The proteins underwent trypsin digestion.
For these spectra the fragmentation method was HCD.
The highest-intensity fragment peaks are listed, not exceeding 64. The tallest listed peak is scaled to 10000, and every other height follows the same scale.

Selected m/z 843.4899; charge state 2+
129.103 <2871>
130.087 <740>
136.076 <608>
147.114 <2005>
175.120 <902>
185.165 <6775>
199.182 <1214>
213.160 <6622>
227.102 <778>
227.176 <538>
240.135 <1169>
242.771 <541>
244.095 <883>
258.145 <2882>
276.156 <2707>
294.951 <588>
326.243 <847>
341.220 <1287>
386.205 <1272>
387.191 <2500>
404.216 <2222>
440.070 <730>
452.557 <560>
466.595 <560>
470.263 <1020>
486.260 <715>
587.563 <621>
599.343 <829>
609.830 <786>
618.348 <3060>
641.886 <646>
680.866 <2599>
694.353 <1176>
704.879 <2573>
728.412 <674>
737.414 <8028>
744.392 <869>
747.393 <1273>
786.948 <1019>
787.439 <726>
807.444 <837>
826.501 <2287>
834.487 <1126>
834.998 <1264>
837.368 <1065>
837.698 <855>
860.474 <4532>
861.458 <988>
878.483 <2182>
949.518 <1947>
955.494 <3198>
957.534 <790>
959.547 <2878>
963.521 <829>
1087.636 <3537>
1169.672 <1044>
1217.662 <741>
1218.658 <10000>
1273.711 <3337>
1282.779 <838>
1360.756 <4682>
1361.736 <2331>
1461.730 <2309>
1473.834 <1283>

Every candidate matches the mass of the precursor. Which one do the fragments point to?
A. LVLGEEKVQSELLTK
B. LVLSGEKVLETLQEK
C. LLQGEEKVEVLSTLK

Final answer: B, LVLSGEKVLETLQEK.

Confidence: 0.99
Marked peaks: y1-18 at 129.103 | y1-17 at 130.087 | y1 at 147.114 | a2 at 185.165 | b2 at 213.160 | y2-18 at 258.145 | y2 at 276.156 | b3 at 326.243 | y3-18 at 386.205 | y3-17 at 387.191 | y3 at 404.216 | b6 at 599.343 | y5 at 618.348 | b12^2 at 641.886 | y12^2 at 680.866 | y13-18^2 at 728.412 | y13^2 at 737.414 | y6 at 747.393 | y14^2 at 786.948 | b8 at 826.501 | parent-18^2 at 834.487 | y7 at 860.474 | y8 at 959.547 | y9 at 1087.636 | b11 at 1169.672 | y11 at 1273.711 | b12 at 1282.779 | y12 at 1360.756 | y13 at 1473.834